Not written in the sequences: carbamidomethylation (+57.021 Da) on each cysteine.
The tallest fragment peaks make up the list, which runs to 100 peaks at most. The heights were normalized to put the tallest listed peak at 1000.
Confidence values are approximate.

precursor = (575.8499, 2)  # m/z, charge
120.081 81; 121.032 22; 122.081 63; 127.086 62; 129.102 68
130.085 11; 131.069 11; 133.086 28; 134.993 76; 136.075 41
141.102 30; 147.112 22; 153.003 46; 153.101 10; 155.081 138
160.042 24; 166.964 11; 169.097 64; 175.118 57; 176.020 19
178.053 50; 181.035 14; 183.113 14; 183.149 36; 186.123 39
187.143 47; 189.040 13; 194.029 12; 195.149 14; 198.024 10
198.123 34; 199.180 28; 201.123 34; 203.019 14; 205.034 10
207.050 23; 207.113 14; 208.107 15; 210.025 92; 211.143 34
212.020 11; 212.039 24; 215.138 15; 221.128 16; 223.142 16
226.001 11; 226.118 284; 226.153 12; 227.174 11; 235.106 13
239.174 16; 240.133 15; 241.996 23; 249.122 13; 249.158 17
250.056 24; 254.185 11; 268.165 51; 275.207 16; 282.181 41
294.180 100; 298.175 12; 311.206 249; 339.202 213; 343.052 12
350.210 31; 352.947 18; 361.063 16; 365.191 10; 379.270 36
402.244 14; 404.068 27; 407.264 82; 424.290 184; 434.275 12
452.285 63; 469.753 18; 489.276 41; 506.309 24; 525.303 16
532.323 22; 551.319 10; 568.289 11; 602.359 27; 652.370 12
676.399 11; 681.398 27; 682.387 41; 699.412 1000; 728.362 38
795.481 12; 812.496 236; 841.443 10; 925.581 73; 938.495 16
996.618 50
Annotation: 175.118 = y(1) | 402.244 = y(4) | 489.276 = y(5) | 602.359 = y(6) | 699.412 = y(7) | 350.210 = y(7)^2 | 812.496 = y(8) | 925.581 = y(9) | 996.618 = y(10) | 155.081 = b(2) | 226.118 = b(3) | 339.202 = b(4) | 452.285 = b(5) | 681.398 = y(7)-18 | 682.387 = y(7)-17 | 208.107 = b(3)-18 | 434.275 = b(5)-18 | 127.086 = a(2) | 198.123 = a(3) | 311.206 = a(4) | 424.290 = a(5) | 141.102 = int. PA-28 | 169.097 = int. PA | 183.113 = int. LS-18 | 183.149 = int. LP-28 | 199.180 = int. LL-28 | 201.123 = int. LS | 211.143 = int. LP | 227.174 = int. LL | 282.181 = int. PAL | 298.175 = int. PLS | 525.303 = int. PLSAGV
Peptide call: GPALLPLSAGVR (0.99)
Modified residues: none | Theoretical neutral mass: 1149.6870 Da | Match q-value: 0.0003 | From protein: Tesmin (Tesmin, Q9WTJ6) | Protein's organism: Mus musculus

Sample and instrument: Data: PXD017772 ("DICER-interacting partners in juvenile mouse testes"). Derived from Mus musculus. Sample details: material: testis lysate; time: 17-18 days postpartum; treatment: anti-DICER immunoprecipitation; extract: immunoprecipitate, on-bead trypsin digest. Proteolysis was carried out with trypsin. Precursors were fragmented using HCD; instrument: Q Exactive HF-X.